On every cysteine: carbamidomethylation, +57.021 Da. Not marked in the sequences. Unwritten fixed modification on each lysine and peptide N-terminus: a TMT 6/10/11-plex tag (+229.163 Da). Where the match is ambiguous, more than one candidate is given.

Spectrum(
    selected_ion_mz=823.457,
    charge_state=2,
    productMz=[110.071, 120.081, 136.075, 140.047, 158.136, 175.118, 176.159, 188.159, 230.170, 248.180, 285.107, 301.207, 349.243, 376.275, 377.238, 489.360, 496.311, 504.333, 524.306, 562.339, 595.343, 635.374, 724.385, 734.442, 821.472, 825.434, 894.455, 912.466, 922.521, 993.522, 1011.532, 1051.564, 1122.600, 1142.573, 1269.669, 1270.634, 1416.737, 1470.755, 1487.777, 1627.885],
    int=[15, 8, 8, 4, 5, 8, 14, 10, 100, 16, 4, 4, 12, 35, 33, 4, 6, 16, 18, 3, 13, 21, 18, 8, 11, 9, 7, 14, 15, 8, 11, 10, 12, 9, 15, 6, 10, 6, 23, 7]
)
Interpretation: FFAETSVMQK
Estimated confidence: 99%
Lower-ranked matches: n/a
Elemental formula: C70[13C]8H122N14[15N]2O20S; Share of listed intensity explained: 75%; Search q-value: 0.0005; Organism: Nematostella vectensis; Observed mass: 1644.899 Da
Peaks accounted for:
ion	m/z
y1	376.275
y2	504.333
y3	635.374
y4	734.442
y5	821.472
y6	922.521
y7	1051.564
y8	1122.600
y9	1269.669
b1	377.238
b2	524.306
b3	595.343
b4	724.385
b5	825.434
b6	912.466
b7	1011.532
b8	1142.573
b9	1270.634
b6-H2O	894.455
b7-H2O	993.522
a1	349.243
a2	496.311
immonium F	120.081
intact tag	230.170

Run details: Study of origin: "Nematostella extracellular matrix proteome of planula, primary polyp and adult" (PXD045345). The sample was taken from Nematostella vectensis. Conditions of this sample: material: decellularized mesoglea (extracellular matrix). Protease: trypsin. The spectra were recorded on Q Exactive.